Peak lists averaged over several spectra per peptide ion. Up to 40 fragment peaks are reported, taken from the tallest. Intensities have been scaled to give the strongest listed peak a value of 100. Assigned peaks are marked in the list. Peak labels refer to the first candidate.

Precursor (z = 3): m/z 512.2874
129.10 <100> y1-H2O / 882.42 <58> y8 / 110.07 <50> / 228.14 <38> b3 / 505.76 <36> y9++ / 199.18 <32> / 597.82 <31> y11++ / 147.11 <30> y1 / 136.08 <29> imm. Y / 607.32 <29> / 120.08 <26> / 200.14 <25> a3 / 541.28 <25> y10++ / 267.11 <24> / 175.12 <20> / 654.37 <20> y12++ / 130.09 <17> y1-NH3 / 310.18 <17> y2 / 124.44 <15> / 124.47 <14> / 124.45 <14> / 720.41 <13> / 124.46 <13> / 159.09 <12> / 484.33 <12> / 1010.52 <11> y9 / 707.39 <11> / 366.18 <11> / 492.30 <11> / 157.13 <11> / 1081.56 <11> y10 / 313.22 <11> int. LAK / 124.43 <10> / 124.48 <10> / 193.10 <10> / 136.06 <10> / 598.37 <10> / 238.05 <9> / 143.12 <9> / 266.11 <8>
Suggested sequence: GGLILAKGGSEELYK (confident)
Modified residues: none; Calculated mass: 1533.8403 Da; Bonds covered: 7 of 14; Protein's organism: Escherichia coli

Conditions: The analysed material came from Escherichia coli. Precursors were fragmented using HCD.